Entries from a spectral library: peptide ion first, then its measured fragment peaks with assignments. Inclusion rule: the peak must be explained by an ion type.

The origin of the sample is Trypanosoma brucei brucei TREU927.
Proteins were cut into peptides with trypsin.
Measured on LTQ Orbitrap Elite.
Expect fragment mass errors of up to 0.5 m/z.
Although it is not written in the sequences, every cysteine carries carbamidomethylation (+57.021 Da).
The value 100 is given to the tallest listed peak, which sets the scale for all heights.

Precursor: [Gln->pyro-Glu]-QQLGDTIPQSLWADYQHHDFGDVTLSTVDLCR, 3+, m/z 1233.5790
353.14	3	b3+
410.26	3	b4+
448.36	3	y3+
608.34	12	b6-H2O+
626.35	7	b6+
627.35	3	b6+ 13C
721.47	13	b7-H2O+
850.51	2	y7+
987.79	14	y25+++
1064.74	4	y9+
1065.65	2	y9+ 13C
1082.29	10	y18++
1163.84	7	y10+
1175.37	9	y20++
1268.29	11	y21++
1325.03	4	y22++
1335.70	3	y12+
1336.89	2	y12+ 13C
1368.54	13	y23++
1481.08	100	y25++
1537.33	4	y26++
1588.16	5	y27++
Match probability: 0.99